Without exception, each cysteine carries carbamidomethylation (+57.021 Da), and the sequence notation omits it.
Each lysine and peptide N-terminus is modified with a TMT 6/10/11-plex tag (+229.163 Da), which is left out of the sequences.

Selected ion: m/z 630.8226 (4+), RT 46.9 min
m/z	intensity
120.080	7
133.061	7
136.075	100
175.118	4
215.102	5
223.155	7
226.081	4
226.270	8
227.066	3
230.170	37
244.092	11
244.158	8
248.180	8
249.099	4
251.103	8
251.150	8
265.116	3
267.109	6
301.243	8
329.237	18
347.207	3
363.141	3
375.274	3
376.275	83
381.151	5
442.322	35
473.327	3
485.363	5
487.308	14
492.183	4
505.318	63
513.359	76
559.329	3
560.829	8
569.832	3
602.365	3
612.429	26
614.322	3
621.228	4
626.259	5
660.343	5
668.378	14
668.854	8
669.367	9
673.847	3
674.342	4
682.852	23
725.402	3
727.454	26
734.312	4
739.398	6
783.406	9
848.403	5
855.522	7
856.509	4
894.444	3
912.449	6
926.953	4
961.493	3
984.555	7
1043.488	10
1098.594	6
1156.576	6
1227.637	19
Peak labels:
y1 376.275
y2 505.318
y3 668.378
y4 783.406
y5 912.449
y6 1043.488
y7 1156.576
b1 329.237
b2 442.322
b3 513.359
b4 612.429
b5 727.454
b6 855.522
b7 984.555
b8 1098.594
b9 1227.637
b10²⁺ 682.852
b11²⁺ 739.398
b14²⁺ 926.953
y2-H2O 487.308
y2-H2O²⁺ 244.158
y5-H2O 894.444
b10-H2O²⁺ 673.847
b10-NH3²⁺ 674.342
a1 301.243
a3 485.363
VN(+0.98) internal 215.102
HL-CO internal 223.155
N(+0.98)Q internal 244.092
EH-H2O internal 249.099
HL internal 251.150
EH internal 267.109
NEH-H2O internal 363.141
NEH internal 381.151
Y immonium 136.075
cleaved tag 230.170
Sequences that fit:
1. VLAVN(+0.98)QENEHLMEDYEK, 0.99
Chemical formula: C104[13C]8H176N24[15N]2O37S
Calculated mass: 2519.2620 Da
Bonds covered: 16 of 16
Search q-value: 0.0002
Observed mass: 2519.261 Da
Residues the ladder does not order: none

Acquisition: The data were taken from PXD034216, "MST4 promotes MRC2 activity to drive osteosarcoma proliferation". Species: Homo sapiens. Digested with trypsin. Setup: Orbitrap Fusion, HCD.